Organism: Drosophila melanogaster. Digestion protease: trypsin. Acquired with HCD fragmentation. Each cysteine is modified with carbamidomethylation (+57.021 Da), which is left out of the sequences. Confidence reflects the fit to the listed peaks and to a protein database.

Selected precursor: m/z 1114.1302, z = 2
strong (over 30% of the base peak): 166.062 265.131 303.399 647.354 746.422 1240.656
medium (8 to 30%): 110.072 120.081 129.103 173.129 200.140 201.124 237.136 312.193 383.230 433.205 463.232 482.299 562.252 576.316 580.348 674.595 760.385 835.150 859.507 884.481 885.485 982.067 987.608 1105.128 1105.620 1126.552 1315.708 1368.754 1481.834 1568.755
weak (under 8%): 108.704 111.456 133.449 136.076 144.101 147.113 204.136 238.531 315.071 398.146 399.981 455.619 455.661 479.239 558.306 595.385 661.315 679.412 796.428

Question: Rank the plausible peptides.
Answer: [Formyl]-HVPTLAVLKPGVVQVVENDGK (confidence 90%)

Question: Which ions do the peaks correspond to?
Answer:
147.113: y(1)
204.136: y(2)
433.205: y(4)
562.252: y(5)
661.315: y(6)
760.385: y(7)
1240.656: y(12)
1368.754: y(13)
1481.834: y(14)
982.067: y(19)++
166.062: b(1)
265.131: b(2)
463.232: b(4)
576.316: b(5)
647.354: b(6)
746.422: b(7)
859.507: b(8)
987.608: b(9)
129.103: y(1)-H2O
558.306: b(5)-H2O
237.136: a(2)
1105.128: precursor-H2O++
1105.620: precursor-NH3++
312.193: int(PTL)
383.230: int(PTLA)
482.299: int(PTLAV)
580.348: int(PGVVQV)
595.385: int(PTLAVL)
110.072: H immonium

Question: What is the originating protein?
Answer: ATP synthase F(1) complex subunit delta, mitochondrial (ATPsyndelta, Q9W2X6), residues 62 to 82.

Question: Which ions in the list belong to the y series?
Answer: y1, y2, y4, y5, y6, y7, y12, y13, y14 and y19.

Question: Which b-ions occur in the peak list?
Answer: b1, b2, b4, b5, b6, b7, b8 and b9.